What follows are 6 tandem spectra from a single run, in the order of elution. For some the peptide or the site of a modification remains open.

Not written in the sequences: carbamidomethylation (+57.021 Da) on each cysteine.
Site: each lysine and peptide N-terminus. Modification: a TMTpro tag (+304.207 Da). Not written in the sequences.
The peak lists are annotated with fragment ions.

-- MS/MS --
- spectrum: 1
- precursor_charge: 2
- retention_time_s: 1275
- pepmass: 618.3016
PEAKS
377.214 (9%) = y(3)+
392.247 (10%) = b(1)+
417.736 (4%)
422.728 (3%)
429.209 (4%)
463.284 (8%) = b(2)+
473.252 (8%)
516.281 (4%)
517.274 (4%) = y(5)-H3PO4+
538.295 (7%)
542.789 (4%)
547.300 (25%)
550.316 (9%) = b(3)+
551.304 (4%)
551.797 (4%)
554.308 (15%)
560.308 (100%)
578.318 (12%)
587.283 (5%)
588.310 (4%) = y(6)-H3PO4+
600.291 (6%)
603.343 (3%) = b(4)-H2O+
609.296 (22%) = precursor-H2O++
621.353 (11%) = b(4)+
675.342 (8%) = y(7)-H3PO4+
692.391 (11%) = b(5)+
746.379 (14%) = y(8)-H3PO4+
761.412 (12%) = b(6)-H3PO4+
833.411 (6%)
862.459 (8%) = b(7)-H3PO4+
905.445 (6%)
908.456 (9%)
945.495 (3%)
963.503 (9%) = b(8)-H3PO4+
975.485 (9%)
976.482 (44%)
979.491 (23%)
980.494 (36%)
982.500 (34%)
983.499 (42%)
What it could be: {"SASAAS[+79.9663]TTR": "high, 95%"}
Molecular formula: C40[13C]7H84N13[15N]2O21P
Error: +0.6 ppm
Intensity explained: 26%
Protein match: Plasmodium RESA N-terminal domain-containing protein (PF3D7_0401800, Q8I207)
Residues whose order the peaks leave open: T7-R9

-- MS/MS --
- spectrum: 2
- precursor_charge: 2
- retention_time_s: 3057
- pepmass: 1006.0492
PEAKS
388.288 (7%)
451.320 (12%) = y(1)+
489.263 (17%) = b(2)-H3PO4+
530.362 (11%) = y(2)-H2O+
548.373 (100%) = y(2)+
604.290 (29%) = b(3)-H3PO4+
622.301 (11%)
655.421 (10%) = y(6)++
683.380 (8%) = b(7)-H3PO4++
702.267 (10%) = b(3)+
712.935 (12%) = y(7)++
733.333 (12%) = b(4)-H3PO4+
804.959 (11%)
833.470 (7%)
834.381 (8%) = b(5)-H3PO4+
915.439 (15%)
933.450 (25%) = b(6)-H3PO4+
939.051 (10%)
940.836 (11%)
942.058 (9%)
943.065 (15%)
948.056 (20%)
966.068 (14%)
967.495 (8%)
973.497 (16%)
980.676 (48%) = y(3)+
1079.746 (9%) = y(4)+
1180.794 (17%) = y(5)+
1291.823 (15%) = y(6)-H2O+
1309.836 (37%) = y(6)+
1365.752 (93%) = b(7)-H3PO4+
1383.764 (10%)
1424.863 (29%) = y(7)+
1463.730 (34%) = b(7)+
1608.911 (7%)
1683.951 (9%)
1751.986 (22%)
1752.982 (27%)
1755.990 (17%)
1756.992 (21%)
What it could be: {"S[+79.9663]DDETVKPK": "very high, 99%"}
Molecular formula: C66[13C]21H147N14[15N]6O30P
Error: -0.9 ppm
Intensity explained: 67%
Protein match: Serine/arginine-rich splicing factor 4 (PF3D7_1022400, Q8IJI0)
Residues whose order the peaks leave open: S1-D2

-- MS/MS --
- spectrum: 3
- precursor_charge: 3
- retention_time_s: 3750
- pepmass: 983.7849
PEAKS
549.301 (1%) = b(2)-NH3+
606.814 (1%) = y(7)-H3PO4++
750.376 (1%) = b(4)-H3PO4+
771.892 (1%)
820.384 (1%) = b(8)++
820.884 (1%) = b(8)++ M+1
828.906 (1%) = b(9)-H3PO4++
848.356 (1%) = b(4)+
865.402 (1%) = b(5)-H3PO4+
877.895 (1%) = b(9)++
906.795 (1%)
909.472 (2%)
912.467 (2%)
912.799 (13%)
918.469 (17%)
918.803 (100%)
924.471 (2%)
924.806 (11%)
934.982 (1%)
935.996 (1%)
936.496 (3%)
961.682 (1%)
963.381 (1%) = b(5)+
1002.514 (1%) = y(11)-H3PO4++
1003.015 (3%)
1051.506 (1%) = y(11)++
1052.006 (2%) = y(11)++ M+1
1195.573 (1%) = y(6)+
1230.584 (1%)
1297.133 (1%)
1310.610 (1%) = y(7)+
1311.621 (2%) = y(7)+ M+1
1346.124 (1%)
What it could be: {"NFS[+79.9663]DDEKDDS[+79.9663]YEREK": "high, 90%"}
Molecular formula: C101[13C]21H190N24[15N]6O49P2
Error: +1.0 ppm
Intensity explained: 12%
Protein match: Patatin-like phospholipase, putative (PF3D7_0209100, O96176)
Residues whose order the peaks leave open: N1-D4, E6-D8, S10-K15

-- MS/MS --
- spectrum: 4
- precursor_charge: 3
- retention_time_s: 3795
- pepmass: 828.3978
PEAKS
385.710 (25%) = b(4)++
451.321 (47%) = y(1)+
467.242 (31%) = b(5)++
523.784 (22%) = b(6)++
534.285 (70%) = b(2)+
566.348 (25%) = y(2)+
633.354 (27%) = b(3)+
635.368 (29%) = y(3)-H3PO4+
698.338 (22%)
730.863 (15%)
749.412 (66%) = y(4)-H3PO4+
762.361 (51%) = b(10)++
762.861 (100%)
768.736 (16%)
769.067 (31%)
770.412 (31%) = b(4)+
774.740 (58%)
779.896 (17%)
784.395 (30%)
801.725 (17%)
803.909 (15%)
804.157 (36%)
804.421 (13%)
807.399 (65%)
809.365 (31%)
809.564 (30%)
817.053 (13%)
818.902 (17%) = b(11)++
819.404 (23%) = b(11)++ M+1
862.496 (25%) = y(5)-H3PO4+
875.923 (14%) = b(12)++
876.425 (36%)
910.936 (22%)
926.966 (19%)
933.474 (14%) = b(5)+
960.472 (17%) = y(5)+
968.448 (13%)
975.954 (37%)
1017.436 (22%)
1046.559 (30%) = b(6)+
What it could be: {"NDVHYISM[+15.9949]NEINS[+79.9663]DK": "very high, 99%"}
Molecular formula: C90[13C]14H166N23[15N]4O38PS
Error: +0.8 ppm
Intensity explained: 46%
Protein match: Serine/threonine-protein phosphatase (PF3D7_1018200, C6S3C9)
Residues whose order the peaks leave open: N1-D2, S7-E10

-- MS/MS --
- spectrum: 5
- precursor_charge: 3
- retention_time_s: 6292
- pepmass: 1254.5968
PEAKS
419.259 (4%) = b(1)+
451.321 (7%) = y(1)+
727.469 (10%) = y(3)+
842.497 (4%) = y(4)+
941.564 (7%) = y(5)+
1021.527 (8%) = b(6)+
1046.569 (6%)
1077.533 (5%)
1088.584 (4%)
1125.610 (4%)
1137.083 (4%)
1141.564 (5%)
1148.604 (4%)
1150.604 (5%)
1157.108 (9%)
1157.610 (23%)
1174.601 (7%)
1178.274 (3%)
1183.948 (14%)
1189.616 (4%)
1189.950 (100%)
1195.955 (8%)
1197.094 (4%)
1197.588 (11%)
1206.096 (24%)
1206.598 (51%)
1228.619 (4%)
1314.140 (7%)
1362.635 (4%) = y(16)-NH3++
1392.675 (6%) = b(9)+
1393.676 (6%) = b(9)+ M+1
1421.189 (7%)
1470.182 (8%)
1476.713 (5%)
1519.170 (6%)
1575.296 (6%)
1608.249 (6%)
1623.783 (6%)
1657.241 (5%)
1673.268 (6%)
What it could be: {"NPNEYVQQDT[+79.9663]FKQS[+79.9663]EEDVDYLK": "high, 85%"}
Molecular formula: C141[13C]21H250N32[15N]6O59P2
Error: -1.2 ppm
Intensity explained: 13%
Protein match: Vacuolar protein sorting-associated protein 9, putative (PF3D7_0815800, Q8IAZ5)
Residues whose order the peaks leave open: P2-V6, Q7-D9, T10-D17, Y20-L21

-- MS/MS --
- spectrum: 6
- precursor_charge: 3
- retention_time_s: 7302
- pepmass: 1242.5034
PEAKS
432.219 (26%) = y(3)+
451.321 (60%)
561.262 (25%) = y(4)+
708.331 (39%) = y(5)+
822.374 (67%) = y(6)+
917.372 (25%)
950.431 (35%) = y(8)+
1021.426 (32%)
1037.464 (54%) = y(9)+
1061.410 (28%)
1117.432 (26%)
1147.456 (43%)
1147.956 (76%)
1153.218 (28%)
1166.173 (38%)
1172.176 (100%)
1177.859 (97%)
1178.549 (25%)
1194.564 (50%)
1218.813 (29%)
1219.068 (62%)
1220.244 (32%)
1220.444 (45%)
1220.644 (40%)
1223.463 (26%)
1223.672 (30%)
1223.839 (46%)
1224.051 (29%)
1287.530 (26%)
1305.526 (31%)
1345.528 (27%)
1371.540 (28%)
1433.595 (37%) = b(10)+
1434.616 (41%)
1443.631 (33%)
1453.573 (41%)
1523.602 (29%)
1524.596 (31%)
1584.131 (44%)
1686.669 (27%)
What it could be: {"SQNNAS[+79.9663]GENFSQMNFYNQY[+79.9663]SGANFEQER": "very low, 20%", "SQNNAS[+79.9663]GENFSQMNFY[+79.9663]NQYSGANFEQER": "very low, 20%", "SQNNAS[+79.9663]GENFS[+79.9663]QMNFYNQYSGANFEQER": "very low, 15%", "SQNNAS[+79.9663]GENFSQMNFYNQYS[+79.9663]GANFEQER": "very low, 10%"}

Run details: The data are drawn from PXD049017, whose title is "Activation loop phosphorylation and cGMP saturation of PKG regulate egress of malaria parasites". The sample analysed here came from Plasmodium falciparum 3D7. Recorded for this sample: strain: 3D7; material: schizonts; treatment: compound 2 for 2 h then washout for 15 min; extract: phosphopeptides (SMOAC TiO2 and Fe-NTA), high pH reversed-phase fraction; tmt mix: PKG-GFP control, pkg T695A and pkg T695E lines (rapamycin treated), 3 biological x 2 technical replicates; fraction: 4. Proteins were subjected to digestion with trypsin. Acquisition details: instrument Orbitrap Eclipse, fragmentation CID.